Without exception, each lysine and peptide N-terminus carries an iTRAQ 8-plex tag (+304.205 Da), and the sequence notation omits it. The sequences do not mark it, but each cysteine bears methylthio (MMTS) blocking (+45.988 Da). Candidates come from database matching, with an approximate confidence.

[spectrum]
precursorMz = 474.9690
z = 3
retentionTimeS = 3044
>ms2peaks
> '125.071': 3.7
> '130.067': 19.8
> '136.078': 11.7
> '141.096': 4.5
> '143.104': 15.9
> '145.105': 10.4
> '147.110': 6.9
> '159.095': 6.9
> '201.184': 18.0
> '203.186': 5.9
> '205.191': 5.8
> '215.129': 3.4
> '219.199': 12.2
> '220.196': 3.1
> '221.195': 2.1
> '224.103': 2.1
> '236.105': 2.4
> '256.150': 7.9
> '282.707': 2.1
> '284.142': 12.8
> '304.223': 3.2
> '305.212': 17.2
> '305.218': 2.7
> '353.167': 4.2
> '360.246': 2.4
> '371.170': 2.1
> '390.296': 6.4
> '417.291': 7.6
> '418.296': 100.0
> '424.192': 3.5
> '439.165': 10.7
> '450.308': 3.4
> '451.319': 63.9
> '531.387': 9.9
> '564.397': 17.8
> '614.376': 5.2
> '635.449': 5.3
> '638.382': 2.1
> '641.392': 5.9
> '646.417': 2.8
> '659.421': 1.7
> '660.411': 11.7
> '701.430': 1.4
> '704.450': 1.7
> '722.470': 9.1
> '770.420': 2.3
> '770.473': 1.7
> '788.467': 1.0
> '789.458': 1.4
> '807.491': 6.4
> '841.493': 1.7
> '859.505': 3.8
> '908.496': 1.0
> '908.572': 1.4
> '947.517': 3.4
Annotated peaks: 451.319 is y1 +K, 564.397 is y2 +L, 282.707 is y2^2, 635.449 is y3 +A, 722.470 is y4 +S, 418.296 is b1 +I, 701.430 is b3 +PW, 788.467 is b4 +S, 859.505 is b5 +A, 704.450 is y4-18, 841.493 is b5-18, 390.296 is a1, 284.142 is int. PW, 371.170 is int. PWS, 305.212 is intact tag
Candidate: IPWSALK
How sure: very strong
Molecular formula: C54[13C]14H111N15[15N]2O15
Precursor error: -0.3 ppm
Matched intensity: 51%
Backbone bonds with an ion: 5 of 6
Protein match: Cytoplasmic dynein 1 heavy chain 1 (DYNC1H1, Q14204)
Protein positions: 4238-4244
Precursor neutral mass: 1421.885 Da
Stretches of unproven order: P2-W3

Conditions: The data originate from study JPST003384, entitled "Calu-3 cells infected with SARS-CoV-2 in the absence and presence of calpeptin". Sampled organism(s): Homo sapiens. The study examines how the proteome of the human lung adenocarcinoma cell line Calu-3 changes on SARS-CoV-2 infection. Infection was done with and without calpeptin, a cysteine protease inhibitor that acts on the viral protease Mpro and on host cathepsin L and calpain. Each sample was fractionated, apparently by cation exchange, and the fractions were analysed by LC-MS/MS. Sample conditions: strain: Calu-3; material: cells. The protein sample was treated with trypsin for digestion. Instrument used: TripleTOF 5600.